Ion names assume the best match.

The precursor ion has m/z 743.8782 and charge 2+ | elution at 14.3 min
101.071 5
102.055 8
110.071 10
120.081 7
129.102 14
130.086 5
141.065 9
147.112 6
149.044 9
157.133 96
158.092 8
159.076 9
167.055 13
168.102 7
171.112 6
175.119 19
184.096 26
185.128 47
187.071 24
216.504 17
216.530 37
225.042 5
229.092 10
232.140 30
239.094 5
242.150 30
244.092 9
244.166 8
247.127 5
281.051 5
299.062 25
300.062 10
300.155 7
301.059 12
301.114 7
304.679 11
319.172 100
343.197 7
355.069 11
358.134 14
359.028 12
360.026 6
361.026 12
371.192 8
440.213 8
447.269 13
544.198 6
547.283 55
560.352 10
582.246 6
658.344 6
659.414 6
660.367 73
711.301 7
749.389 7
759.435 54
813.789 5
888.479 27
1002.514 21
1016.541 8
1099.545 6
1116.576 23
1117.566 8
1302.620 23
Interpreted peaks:
- 175.12: y1
- 232.14: y2
- 319.17: y3
- 547.28: y4
- 660.37: y5
- 759.44: y6
- 888.48: y7
- 1002.51: y8
- 1302.62: y11
- 185.13: b2
- 242.15: b3
- 371.19: b4
- 158.09: y1-17
- 1099.55: y9-17
- 582.25: b6-17
- 157.13: a2
- 343.20: a4
- 159.08: internal GE-28
- 171.11: internal LG
- 187.07: internal GE
- 229.09: internal NN
- 244.09: internal EN
- 300.16: internal LGE
- 301.11: internal GEN
- 358.13: internal ENN
- 102.06: Imm-E
ID: ALGENNEVLK(succ)SGR (90%)
Modifications: succinylation on K10 | Elemental formula: C61H103N19O24 | Precursor error: -0.3 ppm | Intensity explained: 64% | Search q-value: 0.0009 | Protein match: Aspartate aminotransferase, mitochondrial (Got2, P05202) | Position in protein: 113-125 | Taxon: Mus musculus

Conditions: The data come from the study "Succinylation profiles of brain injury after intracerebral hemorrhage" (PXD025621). The sample under study is from Mus musculus. Experimental condition: strain: C57BL/6; material: brain tissue; treatment: sham (saline injection); time: 3 days after surgery; extract: succinyllysine-enriched peptides. Digestion: trypsin. Which instrument and fragmentation? Q Exactive HF and HCD.